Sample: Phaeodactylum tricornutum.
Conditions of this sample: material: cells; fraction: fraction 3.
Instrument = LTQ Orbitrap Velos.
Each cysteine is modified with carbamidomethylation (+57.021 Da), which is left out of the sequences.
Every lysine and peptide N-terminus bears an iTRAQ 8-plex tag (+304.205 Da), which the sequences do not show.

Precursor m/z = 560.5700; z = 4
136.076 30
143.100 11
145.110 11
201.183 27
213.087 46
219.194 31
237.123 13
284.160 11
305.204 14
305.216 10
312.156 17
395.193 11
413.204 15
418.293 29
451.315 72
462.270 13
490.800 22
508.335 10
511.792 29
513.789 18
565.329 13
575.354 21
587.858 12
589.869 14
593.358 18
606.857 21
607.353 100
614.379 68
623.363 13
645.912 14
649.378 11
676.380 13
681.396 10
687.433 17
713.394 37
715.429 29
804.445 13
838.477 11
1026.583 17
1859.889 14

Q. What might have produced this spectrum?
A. LM[Oxidation]SEKPDVTYK, confident, 99%

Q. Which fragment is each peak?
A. 451.315 -> y1, 614.379 -> y2, 715.429 -> y3, 1026.583 -> y6, 513.789 -> y6^2+, 418.293 -> b1, 565.329 -> b2, 607.353 -> b5^2+, 713.394 -> b7^2+, 804.445 -> b9-H2O^2+, 213.087 -> internal PD, 312.156 -> internal PDV, 413.204 -> internal PDVT, 649.378 -> internal SEK, 136.076 -> imm Y, 305.216 -> tag ion

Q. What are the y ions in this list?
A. y1, y2, y3 and y6.